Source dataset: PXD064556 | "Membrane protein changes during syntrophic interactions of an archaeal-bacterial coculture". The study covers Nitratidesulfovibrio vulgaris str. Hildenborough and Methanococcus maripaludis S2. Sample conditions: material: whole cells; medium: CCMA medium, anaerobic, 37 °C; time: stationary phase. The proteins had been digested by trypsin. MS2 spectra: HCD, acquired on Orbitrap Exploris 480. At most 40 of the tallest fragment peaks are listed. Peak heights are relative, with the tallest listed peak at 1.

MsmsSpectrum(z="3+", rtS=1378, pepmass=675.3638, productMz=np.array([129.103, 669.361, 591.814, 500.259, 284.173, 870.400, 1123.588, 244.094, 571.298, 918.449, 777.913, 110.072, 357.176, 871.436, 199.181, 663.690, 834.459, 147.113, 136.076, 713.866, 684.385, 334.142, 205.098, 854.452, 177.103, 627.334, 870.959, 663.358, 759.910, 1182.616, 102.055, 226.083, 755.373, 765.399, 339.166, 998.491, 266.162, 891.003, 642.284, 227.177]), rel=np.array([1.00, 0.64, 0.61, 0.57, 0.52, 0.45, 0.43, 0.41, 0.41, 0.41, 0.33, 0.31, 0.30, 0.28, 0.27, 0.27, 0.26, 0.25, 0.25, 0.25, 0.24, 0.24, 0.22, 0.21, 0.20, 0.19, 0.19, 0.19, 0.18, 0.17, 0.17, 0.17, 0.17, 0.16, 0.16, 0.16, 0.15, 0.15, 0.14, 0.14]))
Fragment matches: y1 = 147.113 | y2 = 284.173 | y5 = 642.284 | y6 = 755.373 | y7 = 870.400 | y8 = 998.491 | y12(2+) = 713.866 | y13(2+) = 777.913 | y14(2+) = 834.459 | y15(2+) = 891.003 | b2 = 244.094 | b3 = 357.176 | b15(2+) = 870.959 | y1-H2O = 129.103 | y2-H2O = 266.162 | b2-H2O = 226.083 | b3-H2O = 339.166 | a1 = 102.055 | prec-H2O(3+) = 669.361 | int. LL-CO = 199.181 | int. LL = 227.177 | Imm-H = 110.072
Possible identities:
  ENLLKVESLKDLNEDHK | 99%
Elemental formula: C87H146N24O31
Theoretical neutral mass: 2023.0586 Da
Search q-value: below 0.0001
Organism: Methanococcus maripaludis
Measured neutral mass: 2023.070 Da